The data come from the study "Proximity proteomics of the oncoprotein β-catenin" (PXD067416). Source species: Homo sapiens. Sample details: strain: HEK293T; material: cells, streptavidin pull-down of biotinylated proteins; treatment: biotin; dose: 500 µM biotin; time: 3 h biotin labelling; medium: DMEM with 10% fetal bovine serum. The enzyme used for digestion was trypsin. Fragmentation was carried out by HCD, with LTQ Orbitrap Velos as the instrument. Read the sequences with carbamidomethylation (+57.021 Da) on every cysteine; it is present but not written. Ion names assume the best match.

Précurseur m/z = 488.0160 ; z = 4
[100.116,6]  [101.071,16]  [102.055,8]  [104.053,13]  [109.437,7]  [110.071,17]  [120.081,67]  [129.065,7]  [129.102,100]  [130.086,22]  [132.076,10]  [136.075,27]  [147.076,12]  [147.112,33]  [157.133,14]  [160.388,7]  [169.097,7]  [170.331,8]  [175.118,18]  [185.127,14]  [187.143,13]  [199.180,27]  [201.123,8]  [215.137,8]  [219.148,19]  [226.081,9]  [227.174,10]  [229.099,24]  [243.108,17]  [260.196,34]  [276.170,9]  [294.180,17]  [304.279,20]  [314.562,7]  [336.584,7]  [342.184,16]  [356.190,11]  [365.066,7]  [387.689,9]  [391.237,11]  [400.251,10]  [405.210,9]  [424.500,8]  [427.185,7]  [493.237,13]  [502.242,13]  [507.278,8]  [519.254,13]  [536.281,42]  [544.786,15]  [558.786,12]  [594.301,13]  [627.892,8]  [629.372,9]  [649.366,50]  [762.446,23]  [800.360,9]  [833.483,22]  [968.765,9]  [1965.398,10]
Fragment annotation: 147.112: y1, 294.180: y2, 536.281: y4, 649.366: y5, 762.446: y6, 833.483: y7, 387.689: b7²⁺, 502.242: b9²⁺, 558.786: b10²⁺, 594.301: b11²⁺, 129.102: y1-H2O, 130.086: y1-NH3, 276.170: y2-H2O, 405.210: y3-NH3, 519.254: y4-NH3, 169.097: b2-NH3, 356.190: b4-H2O, 493.237: b9-H2O²⁺, 101.071: imm. Q, 102.055: imm. E, 120.081: imm. F
Call: KGTSREDQTLALLNQFK, probability 99%
Modifications: none | Explained intensity: 51% | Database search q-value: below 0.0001 | Protein: Spliceosome-associated protein CWC27 homolog (CWC27, Q6UX04) | Location: 377-393